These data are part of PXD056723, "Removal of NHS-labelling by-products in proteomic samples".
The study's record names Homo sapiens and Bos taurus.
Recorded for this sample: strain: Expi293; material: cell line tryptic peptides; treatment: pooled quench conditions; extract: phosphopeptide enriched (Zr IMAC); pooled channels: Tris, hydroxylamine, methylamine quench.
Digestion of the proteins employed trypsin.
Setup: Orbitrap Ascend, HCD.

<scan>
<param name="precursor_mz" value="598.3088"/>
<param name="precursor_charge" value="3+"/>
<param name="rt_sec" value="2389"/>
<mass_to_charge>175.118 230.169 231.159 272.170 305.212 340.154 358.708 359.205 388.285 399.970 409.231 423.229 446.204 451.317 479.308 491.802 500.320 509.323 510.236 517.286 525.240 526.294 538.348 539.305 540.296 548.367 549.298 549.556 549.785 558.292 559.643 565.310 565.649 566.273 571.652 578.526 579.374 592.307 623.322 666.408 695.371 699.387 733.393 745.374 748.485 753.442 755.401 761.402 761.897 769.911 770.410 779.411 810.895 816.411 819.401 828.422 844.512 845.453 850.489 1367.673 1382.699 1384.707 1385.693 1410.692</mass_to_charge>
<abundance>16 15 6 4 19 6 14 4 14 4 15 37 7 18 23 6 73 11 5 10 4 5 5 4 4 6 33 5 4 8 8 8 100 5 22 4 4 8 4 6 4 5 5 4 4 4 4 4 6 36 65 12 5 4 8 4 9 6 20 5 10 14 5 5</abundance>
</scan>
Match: [TMTpro]-RWS[Phospho]EPSSQK[TMTpro], 99%
Modified residues: a TMTpro tag on the N-terminus, phosphorylation on S3 and a TMTpro tag on K9; Theoretical neutral mass: 1791.9166 Da; Precursor error: -6.7 ppm; Explained intensity: 30%; Bond coverage: 6 of 8; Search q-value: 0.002; Source protein: Phosphatidate phosphatase LPIN3 (LPIN3, Q9BQK8); Order not shown by the fragments: W2-E4
Interpreted peaks: 231.159 = b1 2+, 305.212 = intact tag, 358.708 = b3-H3PO4 2+, 423.229 = b4-H3PO4 2+, 451.317 = y1, 565.649 = precursor-H3PO4 3+, 579.374 = y2, 592.307 = precursor-H2O 3+, 666.408 = y3, 753.442 = y4, 845.453 = b4-H3PO4, 850.489 = y5